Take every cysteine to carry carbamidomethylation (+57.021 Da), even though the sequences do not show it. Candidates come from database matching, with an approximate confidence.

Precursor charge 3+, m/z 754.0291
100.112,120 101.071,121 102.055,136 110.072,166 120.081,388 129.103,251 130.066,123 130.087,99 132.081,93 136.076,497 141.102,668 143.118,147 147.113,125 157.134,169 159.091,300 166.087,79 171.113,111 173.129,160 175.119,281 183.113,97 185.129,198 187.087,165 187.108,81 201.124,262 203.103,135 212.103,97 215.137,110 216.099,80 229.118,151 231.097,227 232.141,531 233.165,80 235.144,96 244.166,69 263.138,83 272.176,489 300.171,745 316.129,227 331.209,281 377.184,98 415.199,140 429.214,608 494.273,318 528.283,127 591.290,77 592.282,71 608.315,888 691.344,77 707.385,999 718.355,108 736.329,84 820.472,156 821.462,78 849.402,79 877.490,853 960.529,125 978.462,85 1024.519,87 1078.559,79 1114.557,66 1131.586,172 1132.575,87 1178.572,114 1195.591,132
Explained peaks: 175.119 (y1 +R), 232.141 (y2 +G), 331.209 (y3 +V), 494.273 (y4 +Y), 608.315 (y5 +N), 707.385 (y6 +V), 820.472 (y7 +L), 877.490 (y8 +G), 1024.519 (y9 +M(ox)), 1195.591 (y11 +GN), 300.171 (b2 +IW), 429.214 (b3 +E), 528.283 (b4 +V), 691.344 (b5 +Y), 591.290 (y5-NH3), 960.529 (y9-CH4SO), 1131.586 (y11-CH4SO), 1178.572 (y11-NH3), 272.176 (a2), 143.118 (int GL-CO), 171.113 (int GL), 201.124 (int EV-CO), 203.103 (int TE-CO), 229.118 (int EV), 231.097 (int TE), 235.144 (int VY-CO), 263.138 (int VY), 316.129 (int WE), 377.184 (int VNY), 415.199 (int WEV), 102.055 (E immonium), 136.076 (Y immonium), 159.091 (W immonium)
Likeliest peptide: IWEVYGSTEGNM(ox)GLVNYVGR
Assignment confidence: 99%
Next best: -
Calculated monoisotopic mass: 2259.0630 Da
Mass error: +1.1 ppm
Intensity explained: 69%
Bonds covered: 14 of 19
Species: Homo sapiens
Order not fixed by the main ion series: I1-W2, G6-E9, G10-N11

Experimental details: Sample organism: Homo sapiens. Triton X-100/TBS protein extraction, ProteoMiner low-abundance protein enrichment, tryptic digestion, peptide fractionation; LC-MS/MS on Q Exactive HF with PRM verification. Conditions of this sample: material: liver tissue; method: LC-MS/MS, Q Exactive HF. The proteins were cleaved with trypsin. Fragmented using HCD.